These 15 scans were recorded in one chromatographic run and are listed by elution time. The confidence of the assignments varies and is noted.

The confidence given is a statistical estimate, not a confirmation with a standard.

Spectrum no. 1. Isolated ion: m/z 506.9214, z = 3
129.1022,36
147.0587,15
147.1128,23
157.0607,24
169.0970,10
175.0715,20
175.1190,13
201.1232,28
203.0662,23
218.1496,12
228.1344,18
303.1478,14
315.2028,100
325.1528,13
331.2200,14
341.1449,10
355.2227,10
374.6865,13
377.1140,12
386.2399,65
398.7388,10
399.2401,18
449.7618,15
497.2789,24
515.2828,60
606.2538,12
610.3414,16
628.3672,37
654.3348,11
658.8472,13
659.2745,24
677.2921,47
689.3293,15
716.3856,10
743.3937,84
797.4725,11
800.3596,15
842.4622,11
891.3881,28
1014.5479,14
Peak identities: 129.1022 -> y1-H2O | 147.1128 -> y1 | 169.0970 -> int AP | 175.0715 -> a2 | 201.1232 -> y2-NH3 | 203.0662 -> b2 | 218.1496 -> y2 | 303.1478 -> int C[+71.0371]K | 315.2028 -> y3 | 377.1140 -> b3 | 386.2399 -> y4 | 515.2828 -> y5 | 606.2538 -> b5 | 628.3672 -> y6 | 658.8472 -> y12(2+) | 677.2921 -> b6 | 743.3937 -> y7 | 842.4622 -> y8 | 891.3881 -> b8 | 1014.5479 -> y10
Proposed sequence: SDC[+71.0371]KTAVDLEAPAK
Assignment confidence: 0.90
Residues whose order the peaks leave open: S1-D2

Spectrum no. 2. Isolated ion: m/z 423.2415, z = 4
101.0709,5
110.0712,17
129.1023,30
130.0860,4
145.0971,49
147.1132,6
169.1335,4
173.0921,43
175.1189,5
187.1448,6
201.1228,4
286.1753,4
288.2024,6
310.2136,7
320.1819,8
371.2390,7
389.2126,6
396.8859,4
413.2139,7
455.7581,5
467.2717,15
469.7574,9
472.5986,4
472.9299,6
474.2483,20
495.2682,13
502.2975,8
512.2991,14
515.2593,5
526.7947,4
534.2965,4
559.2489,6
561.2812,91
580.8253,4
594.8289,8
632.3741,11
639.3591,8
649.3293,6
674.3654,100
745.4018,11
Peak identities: 101.0709 -> Imm-Q | 110.0712 -> Imm-H | 129.1023 -> y1-H2O | 130.0860 -> y1-NH3 | 147.1132 -> y1 | 320.1819 -> y5(2+) | 389.2126 -> y3 | 396.8859 -> b11(3+) | 413.2139 -> b8(2+) | 467.2717 -> a5 | 469.7574 -> b9(2+) | 472.5986 -> b13(3+) | 472.9299 -> b13(3+) iso1 | 495.2682 -> b5 | 502.2975 -> y4 | 534.2965 -> y9(2+) | 594.8289 -> b11(2+) | 639.3591 -> y5
Proposed sequence: RAN[-17.0265]GLKSDLIHINQK
Assignment confidence: 0.70

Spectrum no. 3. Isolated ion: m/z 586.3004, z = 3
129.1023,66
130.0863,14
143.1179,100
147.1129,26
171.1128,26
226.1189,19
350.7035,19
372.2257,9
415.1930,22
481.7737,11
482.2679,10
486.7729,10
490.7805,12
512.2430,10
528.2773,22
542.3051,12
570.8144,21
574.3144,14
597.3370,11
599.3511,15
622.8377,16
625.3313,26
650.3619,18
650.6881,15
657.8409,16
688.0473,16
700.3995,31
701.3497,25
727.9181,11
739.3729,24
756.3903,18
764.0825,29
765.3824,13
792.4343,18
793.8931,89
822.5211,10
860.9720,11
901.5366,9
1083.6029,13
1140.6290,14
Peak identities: 129.1023 -> y1-H2O | 130.0863 -> y1-NH3 | 143.1179 -> a2 | 147.1129 -> y1 | 171.1128 -> b2 | 542.3051 -> y10(2+) | 570.8144 -> y11(2+) | 657.8409 -> y12(2+) | 701.3497 -> y13(2+) | 765.3824 -> y15(2+) | 793.8931 -> y16(2+) | 1083.6029 -> y10 | 1140.6290 -> y11
Proposed sequence: GLGGASC[+71.0371]GPGPMGRDIIK
Assignment confidence: 0.40

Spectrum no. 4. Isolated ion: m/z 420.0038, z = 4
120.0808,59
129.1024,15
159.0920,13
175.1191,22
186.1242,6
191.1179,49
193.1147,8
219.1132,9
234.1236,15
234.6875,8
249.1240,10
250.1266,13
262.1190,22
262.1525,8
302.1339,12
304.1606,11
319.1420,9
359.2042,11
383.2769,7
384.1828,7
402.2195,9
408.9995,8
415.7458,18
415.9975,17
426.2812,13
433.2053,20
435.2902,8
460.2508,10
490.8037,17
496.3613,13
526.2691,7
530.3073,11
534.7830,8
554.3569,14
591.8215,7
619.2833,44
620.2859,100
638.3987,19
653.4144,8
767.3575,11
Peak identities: 175.1191 -> y1 | 262.1525 -> y2 | 359.2042 -> y3 | 383.2769 -> b3 | 415.7458 -> p-NH3(4+) | 415.9975 -> p-NH3(4+) iso1 | 496.3613 -> b4 | 526.2691 -> y9-NH3(2+) | 534.7830 -> y9(2+) | 554.3569 -> b9(2+)
Proposed sequence: LRLLIDRINQT[-18.0106]PSR
Assignment confidence: 0.50
Alternative assignments: LRLLID[-18.0106]RINQTPSR [0.20]
Localization is not certain.

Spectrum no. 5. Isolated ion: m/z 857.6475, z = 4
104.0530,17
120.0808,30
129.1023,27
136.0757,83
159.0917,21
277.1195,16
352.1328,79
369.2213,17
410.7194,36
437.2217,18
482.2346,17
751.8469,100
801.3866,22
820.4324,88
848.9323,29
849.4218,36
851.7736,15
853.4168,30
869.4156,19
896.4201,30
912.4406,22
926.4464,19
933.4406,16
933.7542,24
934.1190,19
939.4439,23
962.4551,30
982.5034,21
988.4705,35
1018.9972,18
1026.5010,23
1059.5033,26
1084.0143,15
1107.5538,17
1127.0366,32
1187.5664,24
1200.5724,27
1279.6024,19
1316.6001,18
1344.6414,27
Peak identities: 104.0530 -> Imm-M | 120.0808 -> Imm-F | 129.1023 -> y1-H2O | 136.0757 -> Imm-Y | 352.1328 -> b3 | 853.4168 -> y22(3+) | 896.4201 -> y23(3+) | 939.4439 -> y24(3+) | 962.4551 -> y16(2+) | 1018.9972 -> y17(2+) | 1127.0366 -> y19(2+) | 1200.5724 -> y20(2+) | 1279.6024 -> y22(2+)
Proposed sequence: MGYLFEEGTFSEIGMHVRHNC[+71.0371]HNFGMGKK
Assignment confidence: 0.30

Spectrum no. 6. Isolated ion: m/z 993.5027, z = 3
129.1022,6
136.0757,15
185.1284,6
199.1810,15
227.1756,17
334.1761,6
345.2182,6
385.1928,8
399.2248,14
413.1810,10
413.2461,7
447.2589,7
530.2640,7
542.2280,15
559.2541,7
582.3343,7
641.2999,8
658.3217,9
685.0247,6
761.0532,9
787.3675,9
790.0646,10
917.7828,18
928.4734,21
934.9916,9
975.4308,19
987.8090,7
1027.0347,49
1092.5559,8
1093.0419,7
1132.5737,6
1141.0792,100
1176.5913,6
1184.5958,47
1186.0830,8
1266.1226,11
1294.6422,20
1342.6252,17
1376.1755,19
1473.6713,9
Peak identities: 136.0757 -> Imm-Y | 199.1810 -> a2 | 227.1756 -> b2 | 334.1761 -> int LYG | 447.2589 -> b4 | 559.2541 -> int PSPYN | 917.7828 -> y23(3+) | 934.9916 -> y15(2+) | 1027.0347 -> y17(2+) | 1092.5559 -> y18(2+) | 1132.5737 -> y19-NH3(2+) | 1141.0792 -> y19(2+) | 1184.5958 -> y20(2+) | 1266.1226 -> y21(2+) | 1294.6422 -> y22(2+) | 1376.1755 -> y23(2+)
Proposed sequence: ILYGYSPMPSPYNKELRPTMTLYSR picked at isotope +1
Assignment confidence: 0.90
Protein match: Alanine racemase (Amuc_1850, B2UN53) | Residues whose order the peaks leave open: P9-S10, P11-R25

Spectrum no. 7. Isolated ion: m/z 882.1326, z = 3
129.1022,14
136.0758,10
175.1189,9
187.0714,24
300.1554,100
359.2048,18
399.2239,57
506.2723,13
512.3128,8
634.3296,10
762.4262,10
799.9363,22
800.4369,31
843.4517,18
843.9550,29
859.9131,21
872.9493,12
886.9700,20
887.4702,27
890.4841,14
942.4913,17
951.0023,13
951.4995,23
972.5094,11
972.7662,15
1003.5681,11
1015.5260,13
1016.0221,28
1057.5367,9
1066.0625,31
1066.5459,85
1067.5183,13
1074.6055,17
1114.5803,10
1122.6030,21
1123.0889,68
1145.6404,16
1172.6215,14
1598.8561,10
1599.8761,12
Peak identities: 175.1189 -> y1 | 187.0714 -> b2 | 300.1554 -> b3 | 359.2048 -> y3 | 399.2239 -> b4 | 506.2723 -> y4 | 512.3128 -> b5 | 634.3296 -> y5 | 762.4262 -> y6 | 799.9363 -> y14(2+) | 800.4369 -> y14(2+) iso1 | 843.4517 -> y15(2+) | 843.9550 -> y15(2+) iso1 | 886.9700 -> y16(2+) | 887.4702 -> y16(2+) iso1 | 890.4841 -> y7 | 942.4913 -> y17-H2O(2+) | 1003.5681 -> y8 | 1057.5367 -> y19-H2O(2+) | 1074.6055 -> y9 | 1145.6404 -> y10 | 1172.6215 -> y21(2+) | 1598.8561 -> y14
Proposed sequence: DALVITEQ[+0.9840]SSPENLAALQKQFPSR picked at isotope +1
Assignment confidence: 0.75
Alternative assignments: DALVITEQSSPENLAALQKQFPSR picked at isotope +2 [0.15]
Either deamidation, or the instrument picked a heavier isotope.
Protein match: Ribosomal L11 methyltransferase (Amuc_1619, B2ULZ5)

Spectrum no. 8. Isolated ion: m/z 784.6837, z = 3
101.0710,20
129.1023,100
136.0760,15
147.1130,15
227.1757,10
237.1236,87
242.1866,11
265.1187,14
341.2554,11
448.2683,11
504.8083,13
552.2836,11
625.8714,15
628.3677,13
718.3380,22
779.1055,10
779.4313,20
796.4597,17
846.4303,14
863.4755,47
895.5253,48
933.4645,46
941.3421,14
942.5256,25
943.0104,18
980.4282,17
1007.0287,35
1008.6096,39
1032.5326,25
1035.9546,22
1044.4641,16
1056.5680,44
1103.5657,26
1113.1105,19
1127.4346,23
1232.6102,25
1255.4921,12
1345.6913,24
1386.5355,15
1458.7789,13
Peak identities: 101.0710 -> Imm-Q | 129.1023 -> y1-H2O | 136.0760 -> Imm-Y | 147.1130 -> y1 | 237.1236 -> a2 | 265.1187 -> b2 | 980.4282 -> y16(2+) | 1035.9546 -> y17-NH3(2+) | 1044.4641 -> y17(2+) | 1127.4346 -> y9 | 1255.4921 -> y10 | 1386.5355 -> y11
Proposed sequence: TYQNFAKLMQWCDDCT[-18.0106]KM[+15.9949]K
Assignment confidence: 0.25
Alternative assignments: TYQNFAKLMQWCD[-18.0106]DCTKM[+15.9949]K [0.05]; TYQNFAKLMQWCDD[-18.0106]CTKM[+15.9949]K [0.05]
Localization is not certain.

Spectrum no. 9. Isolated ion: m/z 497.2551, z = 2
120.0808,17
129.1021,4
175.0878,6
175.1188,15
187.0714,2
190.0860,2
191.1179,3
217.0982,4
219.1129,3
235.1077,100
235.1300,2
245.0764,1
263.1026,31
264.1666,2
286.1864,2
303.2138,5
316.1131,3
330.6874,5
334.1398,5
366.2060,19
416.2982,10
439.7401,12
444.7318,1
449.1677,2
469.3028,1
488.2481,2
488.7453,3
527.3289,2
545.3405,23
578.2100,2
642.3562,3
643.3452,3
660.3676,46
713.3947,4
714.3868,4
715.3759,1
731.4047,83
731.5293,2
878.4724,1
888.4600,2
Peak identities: 120.0808 -> Imm-F | 175.1188 -> y1 | 187.0714 -> int AD | 191.1179 -> int FA-CO | 219.1129 -> int FA | 235.1077 -> a2 | 245.0764 -> int DE | 263.1026 -> b2 | 264.1666 -> y4-H2O(2+) | 286.1864 -> y2-NH3 | 303.2138 -> y2 | 316.1131 -> int ADE | 330.6874 -> y5(2+) | 334.1398 -> b3 | 366.2060 -> y6(2+) | 416.2982 -> y3 | 439.7401 -> y7(2+) | 449.1677 -> b4 | 488.2481 -> p-H2O(2+) | 488.7453 -> p-NH3(2+) | 527.3289 -> y4-H2O | 545.3405 -> y4 | 578.2100 -> b5 | 642.3562 -> y5-H2O | 643.3452 -> y5-NH3 | 660.3676 -> y5 | 713.3947 -> y6-H2O | 731.4047 -> y6 | 878.4724 -> y7
Proposed sequence: DFADEIKR
Assignment confidence: 0.99
Protein match: succinate dehydrogenase (Amuc_0985, B2UQS9) | Residues whose order the peaks leave open: none

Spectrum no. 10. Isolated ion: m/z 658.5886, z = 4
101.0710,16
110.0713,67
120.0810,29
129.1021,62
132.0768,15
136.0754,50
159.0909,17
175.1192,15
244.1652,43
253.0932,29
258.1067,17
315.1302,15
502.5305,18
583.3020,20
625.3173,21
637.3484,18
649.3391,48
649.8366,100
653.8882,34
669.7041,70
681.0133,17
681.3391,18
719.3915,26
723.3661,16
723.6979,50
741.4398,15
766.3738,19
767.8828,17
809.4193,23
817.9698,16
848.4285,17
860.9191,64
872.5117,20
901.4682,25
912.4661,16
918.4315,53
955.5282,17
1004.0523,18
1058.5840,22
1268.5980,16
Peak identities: 101.0710 -> Imm-Q | 110.0713 -> Imm-H | 120.0810 -> Imm-F | 129.1021 -> y1-H2O | 315.1302 -> b4-H2O | 719.3915 -> y6 | 809.4193 -> y14(2+) | 848.4285 -> y7 | 901.4682 -> y16(2+) | 1268.5980 -> y11
Proposed sequence: GSSTLQQQAIHLVFGTDEGMVREK
Assignment confidence: 0.60

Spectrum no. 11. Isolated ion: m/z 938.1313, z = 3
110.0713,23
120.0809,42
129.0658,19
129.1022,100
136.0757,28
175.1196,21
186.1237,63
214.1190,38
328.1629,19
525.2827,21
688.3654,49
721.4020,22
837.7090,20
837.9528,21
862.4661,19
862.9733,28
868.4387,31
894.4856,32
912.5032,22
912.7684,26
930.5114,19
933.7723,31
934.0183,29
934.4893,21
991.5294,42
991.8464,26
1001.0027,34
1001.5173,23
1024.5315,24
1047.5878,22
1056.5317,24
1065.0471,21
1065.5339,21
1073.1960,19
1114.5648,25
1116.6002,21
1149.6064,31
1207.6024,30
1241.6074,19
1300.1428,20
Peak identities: 120.0809 -> Imm-F | 129.1022 -> y1-H2O | 136.0757 -> Imm-Y | 186.1237 -> a2 | 214.1190 -> b2 | 328.1629 -> b3 | 688.3654 -> y6 | 1001.0027 -> y17(2+) | 1056.5317 -> y18-NH3(2+) | 1065.0471 -> y18(2+) | 1114.5648 -> y19(2+) | 1149.6064 -> b12-NH3 | 1207.6024 -> y21(2+) | 1300.1428 -> y23(2+)
Proposed sequence: NVNAGEVQGLLAQC[+71.0371]YFKMSPPAFEK
Assignment confidence: 0.30

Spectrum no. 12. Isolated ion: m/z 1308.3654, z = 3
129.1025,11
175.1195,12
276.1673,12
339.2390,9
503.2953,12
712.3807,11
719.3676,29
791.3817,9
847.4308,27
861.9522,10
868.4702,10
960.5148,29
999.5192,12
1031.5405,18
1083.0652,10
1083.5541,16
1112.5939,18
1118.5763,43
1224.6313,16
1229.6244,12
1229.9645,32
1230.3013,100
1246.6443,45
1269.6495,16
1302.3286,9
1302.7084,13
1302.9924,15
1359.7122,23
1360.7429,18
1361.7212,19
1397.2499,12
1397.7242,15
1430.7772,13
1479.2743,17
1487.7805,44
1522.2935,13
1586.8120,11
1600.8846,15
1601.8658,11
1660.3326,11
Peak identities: 175.1195 -> y1 | 276.1673 -> y2 | 339.2390 -> int PLK | 503.2953 -> y4 | 712.3807 -> b7 | 719.3676 -> y6 | 847.4308 -> y7 | 960.5148 -> y8 | 999.5192 -> b9 | 1031.5405 -> y9 | 1083.0652 -> b22(2+) | 1112.5939 -> b10 | 1118.5763 -> y10 | 1229.6244 -> y11-NH3 | 1246.6443 -> y11 | 1359.7122 -> y12 | 1397.2499 -> y29-H2O(2+) | 1397.7242 -> y29-NH3(2+) | 1430.7772 -> y13 | 1487.7805 -> y14 | 1600.8846 -> y15
Proposed sequence: MNPLKGAC[+71.0371]IIGQSGGPTAVINASALGAIQSALQSEQVTR
Assignment confidence: 0.35

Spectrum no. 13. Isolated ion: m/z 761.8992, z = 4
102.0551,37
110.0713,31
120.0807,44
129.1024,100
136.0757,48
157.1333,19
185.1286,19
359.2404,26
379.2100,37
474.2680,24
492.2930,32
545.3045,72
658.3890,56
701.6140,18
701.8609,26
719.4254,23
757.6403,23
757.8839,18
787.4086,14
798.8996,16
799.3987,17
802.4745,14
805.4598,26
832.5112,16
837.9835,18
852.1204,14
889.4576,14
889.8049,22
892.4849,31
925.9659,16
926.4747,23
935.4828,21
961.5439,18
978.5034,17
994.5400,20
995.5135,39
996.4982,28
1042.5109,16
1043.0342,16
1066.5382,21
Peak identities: 102.0551 -> Imm-E | 110.0713 -> Imm-H | 120.0807 -> Imm-F | 157.1333 -> int LA-CO | 185.1286 -> int LA | 359.2404 -> y3 | 379.2100 -> b4 | 474.2680 -> y4 | 492.2930 -> b5 | 545.3045 -> y5 | 658.3890 -> y6 | 701.6140 -> y24(4+) | 701.8609 -> y24(4+) iso1 | 719.4254 -> b7 | 757.6403 -> p-NH3(4+) | 798.8996 -> y14(2+) | 799.3987 -> y14(2+) iso1 | 805.4598 -> y7 | 832.5112 -> b8 | 889.4576 -> y23(3+) | 892.4849 -> y8 | 925.9659 -> b16(2+) | 926.4747 -> b16(2+) iso1 | 961.5439 -> b9 | 1042.5109 -> y18(2+) | 1066.5382 -> y10
Proposed sequence: AGIHIINLEETEKC[+71.0371]LDKACSFLADLAR
Assignment confidence: 0.70

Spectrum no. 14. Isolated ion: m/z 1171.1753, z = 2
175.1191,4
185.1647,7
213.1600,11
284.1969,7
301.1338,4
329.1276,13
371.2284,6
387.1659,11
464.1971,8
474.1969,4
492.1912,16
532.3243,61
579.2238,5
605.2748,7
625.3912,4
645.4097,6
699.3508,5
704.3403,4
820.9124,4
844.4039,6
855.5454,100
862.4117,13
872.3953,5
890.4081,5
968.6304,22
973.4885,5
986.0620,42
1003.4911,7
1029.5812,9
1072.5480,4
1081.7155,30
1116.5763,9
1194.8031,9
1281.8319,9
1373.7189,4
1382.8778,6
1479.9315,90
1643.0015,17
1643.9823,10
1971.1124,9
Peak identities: 175.1191 -> y1 | 185.1647 -> a2 | 213.1600 -> b2 | 284.1969 -> b3 | 329.1276 -> int PGC[+71.0371] | 371.2284 -> b4 | 492.1912 -> int PGC[+71.0371]Y | 532.3243 -> y4 | 625.3912 -> int PTSILL | 645.4097 -> y5 | 699.3508 -> b7 | 844.4039 -> b8-H2O | 855.5454 -> y7 | 862.4117 -> b8 | 968.6304 -> y8 | 986.0620 -> y17(2+) | 1029.5812 -> y18(2+) | 1081.7155 -> y9 | 1194.8031 -> y10 | 1281.8319 -> y11 | 1373.7189 -> b13 | 1382.8778 -> y12 | 1479.9315 -> y13 | 1643.0015 -> y14 | 1971.1124 -> y17
Proposed sequence: IVASPGC[+71.0371]YPTSILLPLIPLFR
Assignment confidence: 0.70

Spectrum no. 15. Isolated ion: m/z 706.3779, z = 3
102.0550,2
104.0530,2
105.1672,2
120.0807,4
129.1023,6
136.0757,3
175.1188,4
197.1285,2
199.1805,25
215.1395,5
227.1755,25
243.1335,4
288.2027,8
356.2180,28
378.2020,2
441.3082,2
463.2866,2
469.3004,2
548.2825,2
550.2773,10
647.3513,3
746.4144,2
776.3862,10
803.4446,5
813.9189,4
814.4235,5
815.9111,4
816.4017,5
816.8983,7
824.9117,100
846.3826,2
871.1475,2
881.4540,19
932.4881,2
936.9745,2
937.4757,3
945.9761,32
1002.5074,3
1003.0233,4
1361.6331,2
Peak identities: 102.0550 -> Imm-E | 104.0530 -> Imm-M | 175.1188 -> y1 | 199.1805 -> a2 | 215.1395 -> int LE-CO | 227.1755 -> b2 | 243.1335 -> int LE | 288.2027 -> y2 | 356.2180 -> b3 | 441.3082 -> a4 | 469.3004 -> b4 | 548.2825 -> y4 | 647.3513 -> y5 | 776.3862 -> y14(2+) | 803.4446 -> y7 | 815.9111 -> y15-H2O(2+) | 816.4017 -> y15-NH3(2+) | 816.8983 -> y15-NH3(2+) iso1 | 824.9117 -> y15(2+) | 881.4540 -> y16(2+) | 936.9745 -> y17-H2O(2+) | 937.4757 -> y17-H2O(2+) iso1 | 945.9761 -> y17(2+) | 1002.5074 -> y18(2+)
Proposed sequence: LLEIPPAMNALEGVVMELR and a sodium ion in place of a proton (+21.982 Da), position not fixed by the fragments
Assignment confidence: 0.90
Protein match: Malate dehydrogenase (mdh, B2UKY5)

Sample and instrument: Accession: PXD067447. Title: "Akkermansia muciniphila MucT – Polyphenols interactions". Sample origin: Akkermansia muciniphila ATCC BAA-835. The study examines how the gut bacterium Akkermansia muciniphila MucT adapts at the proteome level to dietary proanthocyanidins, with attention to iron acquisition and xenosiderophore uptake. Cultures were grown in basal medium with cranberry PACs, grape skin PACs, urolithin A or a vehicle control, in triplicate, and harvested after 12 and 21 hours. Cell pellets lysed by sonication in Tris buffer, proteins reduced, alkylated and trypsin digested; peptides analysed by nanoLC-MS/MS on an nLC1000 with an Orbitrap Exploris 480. Protease used: trypsin. Precursors were fragmented using HCD; instrument: Orbitrap Exploris 480.